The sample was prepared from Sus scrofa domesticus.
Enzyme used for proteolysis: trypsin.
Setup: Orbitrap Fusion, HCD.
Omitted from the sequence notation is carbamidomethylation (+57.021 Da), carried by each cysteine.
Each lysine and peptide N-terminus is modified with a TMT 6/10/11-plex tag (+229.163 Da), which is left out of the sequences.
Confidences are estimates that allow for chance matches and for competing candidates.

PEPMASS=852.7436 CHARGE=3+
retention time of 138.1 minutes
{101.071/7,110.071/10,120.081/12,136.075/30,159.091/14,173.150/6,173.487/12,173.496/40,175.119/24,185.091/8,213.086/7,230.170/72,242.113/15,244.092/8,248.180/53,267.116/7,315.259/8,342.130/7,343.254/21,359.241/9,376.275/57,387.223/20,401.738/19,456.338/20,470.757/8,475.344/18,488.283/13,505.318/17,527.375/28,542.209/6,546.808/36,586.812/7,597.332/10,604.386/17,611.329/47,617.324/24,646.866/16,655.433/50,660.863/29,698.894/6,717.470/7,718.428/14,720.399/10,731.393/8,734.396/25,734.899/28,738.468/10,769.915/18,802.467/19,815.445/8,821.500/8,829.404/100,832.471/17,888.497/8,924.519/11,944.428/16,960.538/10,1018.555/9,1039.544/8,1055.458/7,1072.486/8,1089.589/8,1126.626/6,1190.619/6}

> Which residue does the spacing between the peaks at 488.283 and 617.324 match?
Here the gap is 129.041, a match for glutamate (E) with its residue mass of 129.043.

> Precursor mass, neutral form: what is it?
A neutral mass of 2555.209 Da follows from (m/z − 1.00728) × 3.

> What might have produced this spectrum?
ILAQM[Oxidation]TGTEYMQDPDEEALR
How sure: confident, 99%

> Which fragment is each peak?
101.071  imm(Q)
136.075  imm(Y)
175.119  y_1
230.170  cleaved tag
315.259  a_1
342.130  internal PDE
343.254  b_1
359.241  y_3
456.338  b_2
488.283  y_4
527.375  b_3
542.209  internal PDEEA
617.324  y_5
655.433  b_4
738.468  b_5-64
802.467  b_5
829.404  y_7
944.428  y_8
960.538  b_7
1055.458  y_9-17
1072.486  y_9
1126.626  b_9-64
1190.619  b_9
Another precursor seems to contribute: FKNEDEVFAWNNEVK [z=3] - y_1 376.275, y_2 475.344, y_3 604.386, y_4 718.428, y_5 832.471, y_6 1018.555, y_7 1089.589